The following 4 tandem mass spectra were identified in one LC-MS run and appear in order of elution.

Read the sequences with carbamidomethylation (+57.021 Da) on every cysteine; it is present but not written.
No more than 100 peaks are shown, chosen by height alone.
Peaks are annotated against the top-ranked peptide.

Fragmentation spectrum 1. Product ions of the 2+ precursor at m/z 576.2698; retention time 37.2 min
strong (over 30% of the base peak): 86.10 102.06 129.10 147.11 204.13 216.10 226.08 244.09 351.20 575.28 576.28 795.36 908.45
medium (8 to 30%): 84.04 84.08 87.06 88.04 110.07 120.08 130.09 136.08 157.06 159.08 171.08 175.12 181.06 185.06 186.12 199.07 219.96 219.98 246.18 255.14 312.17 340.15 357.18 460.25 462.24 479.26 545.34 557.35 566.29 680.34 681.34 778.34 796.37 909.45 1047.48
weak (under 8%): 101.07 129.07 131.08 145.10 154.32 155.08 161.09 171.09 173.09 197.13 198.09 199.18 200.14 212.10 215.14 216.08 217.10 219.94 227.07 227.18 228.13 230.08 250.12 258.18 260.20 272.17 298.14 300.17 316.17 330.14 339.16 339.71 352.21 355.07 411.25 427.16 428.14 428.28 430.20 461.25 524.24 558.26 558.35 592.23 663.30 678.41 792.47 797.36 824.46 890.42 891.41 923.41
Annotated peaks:
mz,ion
216.10,a2
244.09,b2
86.10,immonium L/I
795.36,y7
908.45,y8
226.08,b2-H2O
351.20,y3
204.13,y2
129.10,y1-H2O
102.06,immonium E
147.11,y1
88.04,immonium D
680.34,y6
909.45,y8 13C
87.06,a1
796.37,y7 13C
566.29,y5
84.04,immonium E-H2O
84.08,immonium K-NH3
357.18,b3
462.24,y4-NH3
130.09,y1-NH3
681.34,y6 13C
120.08,immonium F
186.12,y2-H2O
479.26,y4
778.34,y7-NH3
340.15,b3-NH3
461.25,y4-H2O
352.21,y3 13C
230.08,internal DN
101.07,immonium Q
227.07,b2-NH3
339.16,b3-H2O
891.41,y8-NH3
217.10,a2 13C
Ranking: {"NELDNSQFGK": "almost certain, 99%"}

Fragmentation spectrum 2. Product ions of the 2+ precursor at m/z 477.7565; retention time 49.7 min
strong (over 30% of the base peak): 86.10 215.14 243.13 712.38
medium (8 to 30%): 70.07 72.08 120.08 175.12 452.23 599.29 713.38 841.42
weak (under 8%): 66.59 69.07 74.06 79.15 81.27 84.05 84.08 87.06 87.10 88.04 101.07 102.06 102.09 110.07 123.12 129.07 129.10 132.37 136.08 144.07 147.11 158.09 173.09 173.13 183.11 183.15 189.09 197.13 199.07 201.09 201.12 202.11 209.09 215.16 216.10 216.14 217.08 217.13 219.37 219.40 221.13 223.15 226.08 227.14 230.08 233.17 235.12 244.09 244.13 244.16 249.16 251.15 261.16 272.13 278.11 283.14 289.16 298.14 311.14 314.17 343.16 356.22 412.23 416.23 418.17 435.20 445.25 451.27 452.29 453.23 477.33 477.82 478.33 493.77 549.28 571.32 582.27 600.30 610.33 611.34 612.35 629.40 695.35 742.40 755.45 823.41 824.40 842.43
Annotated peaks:
mz,ion
86.10,immonium L/I
712.38,y5
215.14,a2
243.13,b2
599.29,y4
452.23,y3
120.08,immonium F
713.38,y5 13C
841.42,y6
175.12,y1
136.08,immonium Y
102.06,immonium E
600.30,y4 13C
272.13,y2-NH3
435.20,y3-NH3
233.17,internal LF-CO
261.16,internal LF
84.05,immonium E-H2O
842.43,y6 13C
453.23,y3 13C
289.16,y2
87.06,immonium N
87.10,immonium L/I 13C
695.35,y5-NH3
356.22,b3
216.14,a2 13C
283.14,internal FY-CO
158.09,y1-NH3
278.11,internal YN
823.41,y6-H2O
311.14,internal FY
824.40,y6-NH3
Ranking: {"IELFYNR": "almost certain, 99%"}

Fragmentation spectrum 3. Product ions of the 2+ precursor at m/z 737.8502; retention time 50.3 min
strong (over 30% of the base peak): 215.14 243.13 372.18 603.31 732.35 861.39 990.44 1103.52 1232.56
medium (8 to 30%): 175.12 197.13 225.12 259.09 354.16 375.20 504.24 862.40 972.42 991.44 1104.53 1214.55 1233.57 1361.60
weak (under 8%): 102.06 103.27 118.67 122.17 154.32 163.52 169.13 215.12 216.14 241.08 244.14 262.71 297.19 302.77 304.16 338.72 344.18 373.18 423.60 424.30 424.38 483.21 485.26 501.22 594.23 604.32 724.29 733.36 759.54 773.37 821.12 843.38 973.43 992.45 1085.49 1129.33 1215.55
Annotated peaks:
mz,ion
243.13,b2
990.44,y8
215.14,a2
861.39,y7
1232.56,y10
372.18,b3
1103.52,y9
732.35,y6
603.31,y5
259.09,internal EE
991.44,y8 13C
1233.57,y10 13C
175.12,y1
504.24,y4
375.20,y3
1214.55,y10-H2O
972.42,y8-H2O
1361.60,y11
862.40,y7 13C
354.16,b3-H2O
225.12,b2-H2O
244.14,b2 13C
102.06,immonium E
733.36,y6 13C
241.08,internal EE-H2O
843.38,y7-H2O
485.26,b4
304.16,y2
1215.55,y10-H2O 13C
992.45,y8 13C2
373.18,b3 13C
604.32,y5 13C
216.14,a2 13C
501.22,internal EELE
973.43,y8-H2O 13C
344.18,a3
Ranking: {"IEELEEEVEAER": "almost certain, 99%"}

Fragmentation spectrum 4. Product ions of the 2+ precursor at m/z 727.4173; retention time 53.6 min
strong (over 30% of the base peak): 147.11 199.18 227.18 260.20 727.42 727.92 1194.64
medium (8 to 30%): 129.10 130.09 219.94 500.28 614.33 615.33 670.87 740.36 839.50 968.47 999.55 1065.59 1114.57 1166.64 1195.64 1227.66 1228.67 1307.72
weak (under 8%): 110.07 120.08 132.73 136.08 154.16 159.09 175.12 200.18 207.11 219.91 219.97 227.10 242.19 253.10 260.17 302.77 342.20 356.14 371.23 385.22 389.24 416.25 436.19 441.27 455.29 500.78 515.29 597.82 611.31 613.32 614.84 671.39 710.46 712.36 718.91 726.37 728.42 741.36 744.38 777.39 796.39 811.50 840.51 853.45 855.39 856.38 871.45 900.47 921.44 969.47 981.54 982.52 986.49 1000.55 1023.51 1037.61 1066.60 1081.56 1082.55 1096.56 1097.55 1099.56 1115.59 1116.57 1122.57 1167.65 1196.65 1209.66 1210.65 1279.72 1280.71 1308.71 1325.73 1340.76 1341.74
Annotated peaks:
mz,ion
727.42,p++
727.92,p++ 13C
1194.64,b10
199.18,a2
227.18,b2
147.11,y1
260.20,y2
500.28,y8++
129.10,y1-H2O
999.55,y8
1227.66,y10
130.09,y1-NH3
1195.64,b10 13C
1114.57,y9
1307.72,b11
615.33,y5
1065.59,b9
614.33,y10++
670.87,y11++
839.50,b7
1166.64,a10
1228.67,y10 13C
1308.71,b11 13C
1000.55,y8 13C
371.23,y3-H2O
728.42,p++ 13C2
900.47,y7
614.84,y10++ 13C
1066.60,b9 13C
1279.72,a11
500.78,y8++ 13C
455.29,b4
811.50,a7
710.46,b6
389.24,y3
1167.65,a10 13C
840.51,b7 13C
1196.65,b10 13C2
342.20,internal LID
1097.55,y9-NH3
242.19,y2-H2O
356.14,internal EPE
200.18,a2 13C
981.54,y8-H2O
1096.56,y9-H2O
597.82,b10++
227.10,internal EP
718.91,p-NH3++
982.52,y8-NH3
385.22,internal VRE
744.38,y6
Ranking: {"LLIDVREPEELK": "almost certain, 99%"}

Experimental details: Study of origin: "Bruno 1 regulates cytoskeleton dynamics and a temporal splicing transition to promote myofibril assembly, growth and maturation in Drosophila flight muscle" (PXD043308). Material from Drosophila melanogaster was analysed. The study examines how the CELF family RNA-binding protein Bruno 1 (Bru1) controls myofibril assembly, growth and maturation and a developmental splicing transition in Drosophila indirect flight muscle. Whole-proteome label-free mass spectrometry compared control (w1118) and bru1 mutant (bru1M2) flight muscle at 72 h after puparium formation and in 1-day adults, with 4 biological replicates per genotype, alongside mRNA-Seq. The peptides result from digestion with trypsin. The instrument was Q Exactive HF, and the fragmentation method was HCD.